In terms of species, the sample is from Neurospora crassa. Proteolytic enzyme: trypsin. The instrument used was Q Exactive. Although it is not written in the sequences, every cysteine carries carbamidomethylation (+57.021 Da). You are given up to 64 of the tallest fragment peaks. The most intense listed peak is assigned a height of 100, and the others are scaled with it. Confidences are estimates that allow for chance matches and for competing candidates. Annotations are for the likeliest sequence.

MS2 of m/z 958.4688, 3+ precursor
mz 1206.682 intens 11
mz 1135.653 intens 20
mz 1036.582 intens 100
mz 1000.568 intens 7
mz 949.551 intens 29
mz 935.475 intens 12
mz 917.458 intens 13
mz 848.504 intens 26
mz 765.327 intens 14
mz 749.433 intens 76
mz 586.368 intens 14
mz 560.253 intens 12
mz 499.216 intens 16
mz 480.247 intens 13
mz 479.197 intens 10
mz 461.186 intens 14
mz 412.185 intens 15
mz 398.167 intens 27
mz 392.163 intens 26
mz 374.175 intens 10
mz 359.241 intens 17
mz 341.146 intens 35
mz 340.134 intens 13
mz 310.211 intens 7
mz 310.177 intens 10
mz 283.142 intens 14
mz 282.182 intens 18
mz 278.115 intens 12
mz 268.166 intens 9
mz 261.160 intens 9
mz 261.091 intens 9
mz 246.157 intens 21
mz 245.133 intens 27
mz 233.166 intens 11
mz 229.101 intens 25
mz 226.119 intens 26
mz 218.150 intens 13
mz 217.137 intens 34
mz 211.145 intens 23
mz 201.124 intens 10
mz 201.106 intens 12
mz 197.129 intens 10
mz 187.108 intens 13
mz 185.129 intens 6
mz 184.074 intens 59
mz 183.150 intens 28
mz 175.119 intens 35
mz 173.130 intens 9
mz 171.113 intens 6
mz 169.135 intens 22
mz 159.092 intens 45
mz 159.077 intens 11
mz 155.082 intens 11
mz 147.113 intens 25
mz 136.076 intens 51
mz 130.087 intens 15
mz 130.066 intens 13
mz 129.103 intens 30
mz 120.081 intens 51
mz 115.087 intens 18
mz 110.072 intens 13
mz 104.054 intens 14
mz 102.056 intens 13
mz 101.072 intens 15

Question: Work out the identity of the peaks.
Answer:
y1: 175.119
y2: 246.157
y3: 359.241
y5: 586.368
y6: 749.433
y7: 848.504
y8: 949.551
y9: 1036.582
y10: 1135.653
y11: 1206.682
b2: 245.133
b3: 374.175
b6: 765.327
a2: 217.137
internal GPQ: 283.142
internal PQD: 341.146
internal PMY: 392.163
internal GPQD: 398.167
internal PQDA: 412.185
internal PMYS: 479.197
imm(Q): 101.072
imm(E): 102.056
imm(M): 104.054
imm(Y): 136.076

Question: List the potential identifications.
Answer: LMEPMYSVSMTGPQDAVSTVYNILAR (99%)